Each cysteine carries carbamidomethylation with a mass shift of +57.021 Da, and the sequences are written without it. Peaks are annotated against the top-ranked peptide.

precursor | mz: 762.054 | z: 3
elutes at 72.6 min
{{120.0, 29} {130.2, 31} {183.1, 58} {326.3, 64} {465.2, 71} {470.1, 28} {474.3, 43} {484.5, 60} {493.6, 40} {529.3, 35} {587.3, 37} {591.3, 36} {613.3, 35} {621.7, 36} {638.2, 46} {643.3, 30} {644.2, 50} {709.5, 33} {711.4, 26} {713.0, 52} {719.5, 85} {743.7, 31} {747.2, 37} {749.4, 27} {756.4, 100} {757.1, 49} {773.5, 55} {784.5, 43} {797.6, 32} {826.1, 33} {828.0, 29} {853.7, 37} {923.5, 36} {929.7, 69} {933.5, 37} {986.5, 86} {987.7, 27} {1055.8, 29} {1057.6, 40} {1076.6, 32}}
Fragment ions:
y5: 591.3
y6: 719.5
y8: 929.7
y9: 986.5
y10: 1057.6
y10 2+: 529.3
b4: 474.3
b5: 587.3
b6: 644.2
b7: 773.5
b20 2+: 1055.8
y9 isotope: 987.7
Candidate: IM[+15.9949]NVIGEPIDEAGPIQSDTLR
Confidence in the match: probable
Runners-up: none
Chemical formula: C97H162N26O35S | Theoretical neutral mass: 2283.1417 Da | Share of listed intensity explained: 34% | Bond coverage: 10 of 20 | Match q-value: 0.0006 | From protein: ATP synthase subunit beta (atpD, A0A1S1P256) | Protein positions: 98-118 | Stretches of unproven order: I1-V4, P8-E11, P14-I15, S17-L20

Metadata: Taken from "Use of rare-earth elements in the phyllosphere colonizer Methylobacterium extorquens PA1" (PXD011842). The material is from Methylorubrum extorquens PA1. Conditions of this sample: strain: PA1; material: bacterial cells. Protease for the digest: trypsin. Fragmentation was carried out by HCD, with Orbitrap Fusion as the instrument. MS2 resolution: low (0.5 m/z tolerance).